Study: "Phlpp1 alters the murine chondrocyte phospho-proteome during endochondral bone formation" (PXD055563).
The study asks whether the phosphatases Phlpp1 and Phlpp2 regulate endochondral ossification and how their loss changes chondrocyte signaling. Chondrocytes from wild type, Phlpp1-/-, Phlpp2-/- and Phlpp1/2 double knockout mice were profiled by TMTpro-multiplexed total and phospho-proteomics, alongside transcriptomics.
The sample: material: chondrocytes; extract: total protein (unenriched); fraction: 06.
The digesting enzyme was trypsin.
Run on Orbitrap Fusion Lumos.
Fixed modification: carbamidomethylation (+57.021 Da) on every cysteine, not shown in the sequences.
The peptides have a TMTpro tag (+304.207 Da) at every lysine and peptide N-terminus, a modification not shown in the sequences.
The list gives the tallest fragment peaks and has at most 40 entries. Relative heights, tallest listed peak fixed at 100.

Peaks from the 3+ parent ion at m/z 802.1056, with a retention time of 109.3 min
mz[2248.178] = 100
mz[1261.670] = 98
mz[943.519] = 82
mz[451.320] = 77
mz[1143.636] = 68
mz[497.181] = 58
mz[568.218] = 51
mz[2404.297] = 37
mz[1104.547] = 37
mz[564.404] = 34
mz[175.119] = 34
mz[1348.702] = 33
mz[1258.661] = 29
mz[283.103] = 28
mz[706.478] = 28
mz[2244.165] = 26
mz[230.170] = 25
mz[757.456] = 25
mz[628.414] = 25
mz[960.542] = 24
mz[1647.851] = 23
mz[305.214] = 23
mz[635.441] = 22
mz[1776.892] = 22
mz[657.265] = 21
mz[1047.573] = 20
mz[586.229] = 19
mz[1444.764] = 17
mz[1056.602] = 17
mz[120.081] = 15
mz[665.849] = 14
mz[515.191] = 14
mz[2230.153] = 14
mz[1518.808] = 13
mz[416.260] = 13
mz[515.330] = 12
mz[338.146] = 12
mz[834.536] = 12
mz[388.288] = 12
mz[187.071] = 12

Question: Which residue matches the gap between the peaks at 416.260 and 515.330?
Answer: With a residue mass of 99.068, valine (V) matches the gap of 99.070.

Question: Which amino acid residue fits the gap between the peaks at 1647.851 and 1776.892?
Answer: The residue matching the gap of 129.041 is glutamate (E), residue mass 129.043.

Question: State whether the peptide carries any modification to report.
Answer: No.

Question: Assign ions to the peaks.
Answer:
m/z 175.119: y(1)+
m/z 187.071: int GE
m/z 305.214: intact tag
m/z 416.260: y(3)+
m/z 515.330: y(4)+
m/z 628.414: y(5)+
m/z 665.849: b(9)-H2O++
m/z 757.456: y(6)+
m/z 943.519: y(8)+
m/z 960.542: b(5)+
m/z 1047.573: b(6)+
m/z 1056.602: y(9)+
m/z 1143.636: y(10)+
m/z 1258.661: y(11)+
m/z 1261.670: b(8)+
m/z 1348.702: b(9)+
m/z 1444.764: y(13)+
m/z 1518.808: b(11)+
m/z 1647.851: b(12)+
m/z 1776.892: b(13)+
m/z 2404.297: precursor+

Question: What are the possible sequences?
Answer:
  RQLEESVDSLGEELVQLR	99%

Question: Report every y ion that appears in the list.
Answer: y1, y3, y4, y5, y6, y8, y9, y10, y11 and y13.

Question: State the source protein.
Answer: Kinesin-1 heavy chain (Kif5b, Q61768), residues 658 to 675.